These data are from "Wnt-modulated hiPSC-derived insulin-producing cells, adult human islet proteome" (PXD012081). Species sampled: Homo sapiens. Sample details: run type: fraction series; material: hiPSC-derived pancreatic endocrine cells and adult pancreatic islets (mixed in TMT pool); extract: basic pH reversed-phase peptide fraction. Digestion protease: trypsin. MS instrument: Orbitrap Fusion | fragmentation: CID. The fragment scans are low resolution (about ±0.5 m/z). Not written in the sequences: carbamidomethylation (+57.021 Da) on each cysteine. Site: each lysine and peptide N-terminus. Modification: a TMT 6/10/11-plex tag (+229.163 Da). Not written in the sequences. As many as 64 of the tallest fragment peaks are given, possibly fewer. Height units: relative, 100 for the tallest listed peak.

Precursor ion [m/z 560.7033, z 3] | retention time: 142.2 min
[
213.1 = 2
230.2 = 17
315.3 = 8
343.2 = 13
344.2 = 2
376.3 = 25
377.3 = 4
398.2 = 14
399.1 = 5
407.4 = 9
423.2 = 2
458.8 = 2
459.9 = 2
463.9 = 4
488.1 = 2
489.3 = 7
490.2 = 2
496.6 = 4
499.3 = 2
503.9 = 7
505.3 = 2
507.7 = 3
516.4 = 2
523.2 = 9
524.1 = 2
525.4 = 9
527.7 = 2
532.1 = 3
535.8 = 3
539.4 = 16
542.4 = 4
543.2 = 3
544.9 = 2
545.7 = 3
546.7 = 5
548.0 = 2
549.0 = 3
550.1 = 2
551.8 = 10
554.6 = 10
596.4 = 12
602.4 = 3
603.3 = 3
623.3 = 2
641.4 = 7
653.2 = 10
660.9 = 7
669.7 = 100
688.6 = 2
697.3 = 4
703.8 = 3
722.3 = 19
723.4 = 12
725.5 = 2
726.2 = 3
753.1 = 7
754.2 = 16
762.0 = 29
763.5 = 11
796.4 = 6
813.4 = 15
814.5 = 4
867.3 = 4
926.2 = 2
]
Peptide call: IPNSIIPALKR - secure, 99%
Modifications: only the fixed ones; Precursor mass error: +1.0 ppm; Matched intensity: 36%; Organism: Homo sapiens; Neutral mass: 1679.088 Da; Stretches of unproven order: P2-N3, P7-R11
Peak annotations: 669.7 is y10++; 376.3 is y8+++; 813.4 is y5; 343.2 is b1; 407.4 is y5++; 315.3 is a1; 641.4 is b4; 463.9 is y6++; 814.5 is y5 isotope; 623.3 is b4-H2O